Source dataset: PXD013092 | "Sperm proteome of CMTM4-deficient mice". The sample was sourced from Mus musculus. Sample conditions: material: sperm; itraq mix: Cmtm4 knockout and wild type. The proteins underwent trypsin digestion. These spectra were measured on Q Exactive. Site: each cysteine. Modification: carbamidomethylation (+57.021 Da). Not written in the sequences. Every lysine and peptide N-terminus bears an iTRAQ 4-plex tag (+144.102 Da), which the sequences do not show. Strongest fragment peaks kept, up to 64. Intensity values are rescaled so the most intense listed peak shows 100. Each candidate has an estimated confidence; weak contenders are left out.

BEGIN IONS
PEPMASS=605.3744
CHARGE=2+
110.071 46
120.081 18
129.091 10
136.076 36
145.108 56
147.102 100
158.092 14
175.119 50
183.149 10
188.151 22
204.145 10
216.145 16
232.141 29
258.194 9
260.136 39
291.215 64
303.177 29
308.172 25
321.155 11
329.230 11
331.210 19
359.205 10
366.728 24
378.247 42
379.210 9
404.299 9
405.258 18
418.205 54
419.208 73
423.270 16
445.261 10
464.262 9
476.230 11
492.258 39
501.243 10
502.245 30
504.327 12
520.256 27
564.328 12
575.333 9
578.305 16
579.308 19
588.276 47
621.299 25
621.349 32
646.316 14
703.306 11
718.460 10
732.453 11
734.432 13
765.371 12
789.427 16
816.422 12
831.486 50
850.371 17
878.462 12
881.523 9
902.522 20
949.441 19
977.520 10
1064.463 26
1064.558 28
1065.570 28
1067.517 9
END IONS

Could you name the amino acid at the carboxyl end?
The residue is lysine (K).

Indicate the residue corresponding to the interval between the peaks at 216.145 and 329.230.
The step is 113.085; leucine or isoleucine (L/I) has residue mass 113.084 and matches it.

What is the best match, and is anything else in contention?
ALYTLVNK (secure, 99%)

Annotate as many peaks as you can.
291.215 = y1; 405.258 = y2; 504.327 = y3; 718.460 = y5; 881.523 = y6; 216.145 = b1; 329.230 = b2; 575.333 = b4-18; 188.151 = a1; 136.076 = immonium Y; 145.108 = cleaved tag

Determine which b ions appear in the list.
b1 and b2.

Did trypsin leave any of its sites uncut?
The peptide contains none.